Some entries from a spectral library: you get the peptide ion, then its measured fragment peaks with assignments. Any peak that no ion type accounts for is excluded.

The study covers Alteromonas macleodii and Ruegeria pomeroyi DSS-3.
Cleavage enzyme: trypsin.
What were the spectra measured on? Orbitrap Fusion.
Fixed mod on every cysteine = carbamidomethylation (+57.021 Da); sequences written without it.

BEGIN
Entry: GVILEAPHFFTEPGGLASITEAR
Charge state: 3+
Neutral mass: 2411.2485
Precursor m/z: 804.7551
155.081 / 25 <int(PG)>; 157.097 / 18 <b2>; 175.119 / 36 <y1>; 199.180 / 17 <int(IL-CO)>; 212.103 / 43 <int(PGG)>
215.139 / 27 <int(IT)>; 227.175 / 12 <int(IL)>; 235.119 / 32 <int(PH)>; 243.133 / 25 <int(LE)>; 246.156 / 36 <y2>
270.181 / 60 <b3>; 285.134 / 10 <int(HF)>; 325.186 / 22 <int(PGGL)>; 396.225 / 16 <int(PGGLA)>; 476.247 / 35 <y4>
536.294 / 51 <y11^2>; 589.329 / 21 <y5>; 676.361 / 76 <y6>; 747.399 / 100 <y7>; 759.345 / 17 <int(PHFFTE)>
860.483 / 16 <y8>; 915.469 / 16 <y17^2>; 974.526 / 40 <y10>; 1006.495 / 11 <y19-H2O^2>; 1071.578 / 95 <y11>
1072.040 / 11 <y20^2>; 1212.630 / 10 <b11>; 1323.674 / 13 <b12-H2O>; 1341.682 / 34 <b12>; 1448.739 / 25 <y14>
1595.816 / 19 <y15>
END
Chance of being right: 99%

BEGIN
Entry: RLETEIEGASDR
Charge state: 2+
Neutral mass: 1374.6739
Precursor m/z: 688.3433
157.108 / 12 <y1-H2O>; 158.092 / 12 <y1-NH3>; 175.119 / 93 <y1>; 253.165 / 6 <b2-NH3>; 270.192 / 4 <b2>
273.119 / 11 <y2-NH3>; 360.151 / 12 <y3-NH3>; 371.240 / 5 <a3>; 382.207 / 4 <b3-NH3>; 399.235 / 14 <b3>
488.209 / 5 <y5-NH3>; 505.236 / 39 <y5>; 601.329 / 4 <a5>; 612.299 / 7 <b5-NH3>; 629.325 / 19 <b5>
634.278 / 7 <y6>; 679.338 / 21 <prec-H2O^2>; 679.831 / 100 <prec-NH3^2>; 742.409 / 11 <b6>; 747.363 / 14 <y7>
843.456 / 8 <a7>; 854.421 / 5 <b7-NH3>; 871.450 / 28 <b7>; 876.410 / 7 <y8>; 928.471 / 12 <b8>
977.451 / 18 <y9>; 999.509 / 11 <b9>; 1086.540 / 6 <b10>; 1106.499 / 11 <y10>; 1184.545 / 9 <b11-NH3>
1201.568 / 47 <b11>; 1219.580 / 25 <y11>
END
Chance of being right: 99%

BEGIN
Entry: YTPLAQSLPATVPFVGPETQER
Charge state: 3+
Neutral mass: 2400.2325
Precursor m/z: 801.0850
169.097 / 6 <int(PA)>; 173.128 / 4 <int(SL-CO)>; 175.119 / 15 <y1>; 183.149 / 7 <int(PL-CO)>; 197.128 / 4 <int(VP)>
201.123 / 4 <int(SL)>; 211.144 / 7 <int(PL)>; 217.133 / 43 <int(PF-CO)>; 237.123 / 10 <a2>; 245.128 / 49 <int(PF)>
252.134 / 34 <int(PAT-H2O)>; 265.118 / 8 <b2>; 270.144 / 12 <int(PAT)>; 282.180 / 10 <int(PLA)>; 344.196 / 13 <int(VPF)>
369.212 / 5 <int(SLPA)>; 380.186 / 9 <y6^2>; 401.220 / 6 <int(PFVG)>; 408.695 / 3 <y7^2>; 410.240 / 23 <int(PLAQ)>
497.271 / 5 <int(PLAQS)>; 533.264 / 11 <y4>; 546.291 / 4 <b5>; 580.290 / 21 <y10^2>; 610.355 / 11 <int(PLAQSL)>
662.309 / 4 <y5>; 674.348 / 5 <b6>; 743.370 / 4 <b7-H2O>; 759.361 / 33 <y6>; 799.355 / 4 <y7-NH3>
816.383 / 81 <y7>; 856.456 / 12 <b8-H2O>; 874.465 / 14 <b8>; 915.451 / 37 <y8>; 1062.518 / 15 <y9>
1159.573 / 100 <y10>; 1224.662 / 4 <b12-H2O>; 1527.776 / 4 <y14>
END
Chance of being right: 99%

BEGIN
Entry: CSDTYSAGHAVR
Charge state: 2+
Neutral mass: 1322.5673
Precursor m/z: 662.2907
175.119 / 27 <y1>; 217.082 / 4 <int(DT)>; 220.075 / 23 <a2>; 248.070 / 23 <b2>; 257.161 / 10 <y2-NH3>
345.085 / 8 <b3-H2O>; 345.224 / 11 <y3>; 363.097 / 25 <b3>; 446.134 / 9 <b4-H2O>; 464.147 / 8 <b4>
482.288 / 7 <y4>; 539.304 / 38 <y5>; 610.340 / 42 <y6>; 653.784 / 7 <prec-NH3^2>; 697.373 / 100 <y7>
860.437 / 59 <y8>; 961.483 / 28 <y9>; 1076.516 / 31 <y10>; 1163.550 / 10 <y11>
END
Chance of being right: 99%